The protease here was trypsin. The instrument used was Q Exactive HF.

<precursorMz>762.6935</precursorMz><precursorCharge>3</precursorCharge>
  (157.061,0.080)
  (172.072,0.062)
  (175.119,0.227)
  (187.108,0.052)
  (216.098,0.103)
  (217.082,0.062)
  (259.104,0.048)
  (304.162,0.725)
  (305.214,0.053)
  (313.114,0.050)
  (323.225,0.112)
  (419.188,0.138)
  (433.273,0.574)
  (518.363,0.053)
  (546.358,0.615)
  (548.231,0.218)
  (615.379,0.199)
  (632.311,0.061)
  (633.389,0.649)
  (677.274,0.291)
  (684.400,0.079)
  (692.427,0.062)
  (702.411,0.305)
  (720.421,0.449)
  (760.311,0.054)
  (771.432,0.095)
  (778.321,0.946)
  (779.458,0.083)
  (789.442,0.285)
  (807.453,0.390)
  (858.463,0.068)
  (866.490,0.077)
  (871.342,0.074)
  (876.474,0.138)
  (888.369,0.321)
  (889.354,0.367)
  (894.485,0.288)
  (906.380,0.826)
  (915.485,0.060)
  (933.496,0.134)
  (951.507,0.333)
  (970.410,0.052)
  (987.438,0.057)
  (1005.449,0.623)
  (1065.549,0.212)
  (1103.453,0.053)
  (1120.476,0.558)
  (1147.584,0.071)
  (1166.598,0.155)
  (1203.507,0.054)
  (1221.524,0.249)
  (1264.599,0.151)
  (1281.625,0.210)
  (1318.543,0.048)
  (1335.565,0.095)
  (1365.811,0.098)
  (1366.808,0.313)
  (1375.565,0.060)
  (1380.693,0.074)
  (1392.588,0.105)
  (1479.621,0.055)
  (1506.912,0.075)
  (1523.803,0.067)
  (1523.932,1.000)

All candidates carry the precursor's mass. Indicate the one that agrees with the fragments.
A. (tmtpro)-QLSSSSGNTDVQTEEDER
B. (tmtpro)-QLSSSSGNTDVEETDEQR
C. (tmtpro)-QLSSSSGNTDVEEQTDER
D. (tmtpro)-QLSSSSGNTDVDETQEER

(tmtpro)-QLSSSSGNTDVQTEEDER, listed as A. Matched b and y ions: 24 for A, 19 for B, 21 for C and 20 for D.

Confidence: very strong, 99%
Labelled peaks:
- internal GN, 172.072
- y1, 175.119
- internal NT, 216.098
- internal TD, 217.082
- internal SGN, 259.104
- y2, 304.162
- whole tag, 305.214
- y3, 419.188
- b1, 433.273
- a2, 518.363
- b2, 546.358
- y4, 548.231
- b3-H2O, 615.379
- b3, 633.389
- y5, 677.274
- a4, 692.427
- b4-H2O, 702.411
- b4, 720.421
- y6-H2O, 760.311
- y6, 778.321
- a5, 779.458
- b5-H2O, 789.442
- b5, 807.453
- a6, 866.490
- b6-H2O, 876.474
- y7-H2O, 888.369
- y7-NH3, 889.354
- b6, 894.485
- y7, 906.380
- b7-H2O, 933.496
- b7, 951.507
- y8-H2O, 987.438
- y8, 1005.449
- b8, 1065.549
- y9-NH3, 1103.453
- y9, 1120.476
- b9, 1166.598
- y10-H2O, 1203.507
- y10, 1221.524
- b10-NH3, 1264.599
- b10, 1281.625
- y11-NH3, 1318.543
- y11, 1335.565
- y12-NH3, 1375.565
- b11, 1380.693
- y12, 1392.588
- y13, 1479.621